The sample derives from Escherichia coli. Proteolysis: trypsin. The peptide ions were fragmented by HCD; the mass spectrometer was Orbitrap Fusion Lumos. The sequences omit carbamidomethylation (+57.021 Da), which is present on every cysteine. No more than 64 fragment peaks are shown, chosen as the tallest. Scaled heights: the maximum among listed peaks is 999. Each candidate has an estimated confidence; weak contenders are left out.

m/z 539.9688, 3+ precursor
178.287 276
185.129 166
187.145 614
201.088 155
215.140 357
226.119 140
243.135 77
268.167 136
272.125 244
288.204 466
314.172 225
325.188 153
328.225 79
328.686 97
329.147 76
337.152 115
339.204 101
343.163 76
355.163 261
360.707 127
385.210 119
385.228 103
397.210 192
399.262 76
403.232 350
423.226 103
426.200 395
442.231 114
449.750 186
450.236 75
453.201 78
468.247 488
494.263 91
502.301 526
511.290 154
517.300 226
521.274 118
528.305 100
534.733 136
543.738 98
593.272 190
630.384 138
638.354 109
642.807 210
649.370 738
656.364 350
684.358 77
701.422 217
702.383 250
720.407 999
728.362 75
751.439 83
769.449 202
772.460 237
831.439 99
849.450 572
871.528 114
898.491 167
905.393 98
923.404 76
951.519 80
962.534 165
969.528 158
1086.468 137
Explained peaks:
| m/z | ion |
|---|---|
| 720.41 | y6+ |
| 649.37 | y5+ |
| 187.15 | a2+ |
| 849.45 | y7+ |
| 502.30 | y4+ |
| 288.20 | y2+ |
| 215.14 | b2+ |
| 403.23 | y3+ |
| 656.36 | b6+ |
| 702.38 | y12++ |
| 314.17 | LAE internal |
| 769.45 | b7+ |
| 898.49 | b8+ |
| 185.13 | LA internal |
| 962.53 | y8+ |
| 969.53 | b9+ |
| 201.09 | AE internal |
| 325.19 | y5++ |
| 360.71 | y6++ |
| 442.23 | LAEQ internal |
| 638.35 | b6-H2O+ |
| 528.31 | b5+ |
| 831.44 | y7-H2O+ |
| 751.44 | b7-H2O+ |
| 951.52 | b9-H2O+ |
| 328.23 | b3+ |
| 243.14 | LE internal |
| 399.26 | b4+ |
| 329.15 | AEQ internal |
Putative peptide: TILAEQLEAFVDLR
How sure: confident, 99%
Close rivals: none in contention
PTMs: none
Elemental formula: C73H120N18O23
Precursor mass error: +4.4 ppm
Protein's organism: Escherichia coli
Measured neutral mass: 1616.885 Da